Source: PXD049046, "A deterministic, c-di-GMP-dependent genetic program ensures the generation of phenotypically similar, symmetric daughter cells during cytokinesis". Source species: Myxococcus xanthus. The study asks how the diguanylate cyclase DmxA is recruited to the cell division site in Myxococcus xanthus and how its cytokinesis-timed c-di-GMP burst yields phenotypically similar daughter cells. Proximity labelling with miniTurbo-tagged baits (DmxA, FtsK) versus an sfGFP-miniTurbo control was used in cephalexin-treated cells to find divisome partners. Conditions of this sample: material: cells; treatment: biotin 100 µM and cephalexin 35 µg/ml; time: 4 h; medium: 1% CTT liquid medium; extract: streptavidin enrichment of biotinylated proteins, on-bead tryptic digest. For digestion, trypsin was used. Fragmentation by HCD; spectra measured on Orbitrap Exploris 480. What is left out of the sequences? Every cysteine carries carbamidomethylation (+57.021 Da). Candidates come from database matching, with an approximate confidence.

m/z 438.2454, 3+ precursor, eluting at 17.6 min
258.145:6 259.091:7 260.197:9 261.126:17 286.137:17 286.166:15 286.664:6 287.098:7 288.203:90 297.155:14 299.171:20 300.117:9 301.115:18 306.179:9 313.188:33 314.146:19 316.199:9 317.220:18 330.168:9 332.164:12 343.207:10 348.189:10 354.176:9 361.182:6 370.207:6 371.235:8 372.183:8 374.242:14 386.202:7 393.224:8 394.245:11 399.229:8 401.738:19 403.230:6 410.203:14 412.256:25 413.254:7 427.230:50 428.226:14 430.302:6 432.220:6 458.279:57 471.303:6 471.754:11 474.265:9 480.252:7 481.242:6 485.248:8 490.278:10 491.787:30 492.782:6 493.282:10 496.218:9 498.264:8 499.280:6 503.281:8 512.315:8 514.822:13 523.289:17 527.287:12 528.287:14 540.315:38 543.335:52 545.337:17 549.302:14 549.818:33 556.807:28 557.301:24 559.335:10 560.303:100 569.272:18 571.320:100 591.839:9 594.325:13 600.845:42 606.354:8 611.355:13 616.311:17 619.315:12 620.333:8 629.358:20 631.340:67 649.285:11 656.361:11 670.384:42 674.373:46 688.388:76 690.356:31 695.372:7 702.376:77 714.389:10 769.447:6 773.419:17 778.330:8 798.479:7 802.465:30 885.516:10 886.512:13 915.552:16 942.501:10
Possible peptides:
- LNAQLAAAGENIK, probability 99%
Mods: none
Mass error: -0.2 ppm
Bond coverage: 9 of 12
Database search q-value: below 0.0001
Source protein: Dihydrolipoamide acetyltransferase component of pyruvate dehydrogenase complex (Q9X6X2)
Residues: 227-239
Species: Myxococcus xanthus
Precursor neutral mass: 1311.714 Da
Order not shown by the fragments: L1-A3, I12-K13
Explained peaks:
mz,ion
260.197,y2+
299.171,b3+
301.115,internal-GEN
313.188,internal-AQL
314.146,internal-NAQ
374.242,y3+
410.203,b4-NH3+
427.230,b4+
503.281,y4+
523.289,b5-NH3+
540.315,b5+
560.303,y5+
594.325,b6-NH3+
611.355,b6+
631.340,y6+
702.376,y7+
773.419,y8+
Probably mixed in: SLGIDLNEKPAR (3+, m/z 438.25): b3+ 258.145, y3+ 343.207, y4+ 471.303, y6+ 714.389, y8+ 942.501